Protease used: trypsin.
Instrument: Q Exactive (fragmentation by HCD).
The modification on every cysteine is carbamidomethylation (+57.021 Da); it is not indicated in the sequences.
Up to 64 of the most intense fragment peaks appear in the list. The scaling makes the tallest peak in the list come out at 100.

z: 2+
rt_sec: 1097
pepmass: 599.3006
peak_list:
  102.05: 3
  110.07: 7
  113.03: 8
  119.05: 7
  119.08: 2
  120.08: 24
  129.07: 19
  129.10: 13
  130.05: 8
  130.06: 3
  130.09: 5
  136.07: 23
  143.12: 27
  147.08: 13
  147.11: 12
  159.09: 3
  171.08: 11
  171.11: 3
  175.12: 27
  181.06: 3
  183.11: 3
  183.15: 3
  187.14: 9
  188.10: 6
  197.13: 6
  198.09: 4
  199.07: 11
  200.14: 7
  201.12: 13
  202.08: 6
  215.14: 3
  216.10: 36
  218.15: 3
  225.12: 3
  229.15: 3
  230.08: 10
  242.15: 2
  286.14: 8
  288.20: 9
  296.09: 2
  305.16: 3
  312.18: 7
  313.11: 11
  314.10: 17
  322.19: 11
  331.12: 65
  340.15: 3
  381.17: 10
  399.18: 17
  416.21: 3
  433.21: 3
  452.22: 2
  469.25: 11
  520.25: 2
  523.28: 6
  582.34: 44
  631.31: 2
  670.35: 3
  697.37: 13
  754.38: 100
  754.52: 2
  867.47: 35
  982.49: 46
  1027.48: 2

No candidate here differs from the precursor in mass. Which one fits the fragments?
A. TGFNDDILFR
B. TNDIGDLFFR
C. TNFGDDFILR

Answer: B (TNDIGDLFFR).

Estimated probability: 0.99
Annotation: 120.08 immonium F; 143.12 int(IG-CO); 171.11 int(IG); 175.12 y1; 188.10 a2; 198.09 b2-H2O; 199.07 b2-NH3; 202.08 int(ND-CO); 216.10 b2; 230.08 int(ND); 286.14 int(DIG); 305.16 y2-NH3; 313.11 b3-H2O; 314.10 b3-NH3; 322.19 y2; 331.12 b3; 433.21 int(GDLF); 452.22 y3-NH3; 469.25 y3; 582.34 y4; 697.37 y5; 754.38 y6; 867.47 y7; 982.49 y8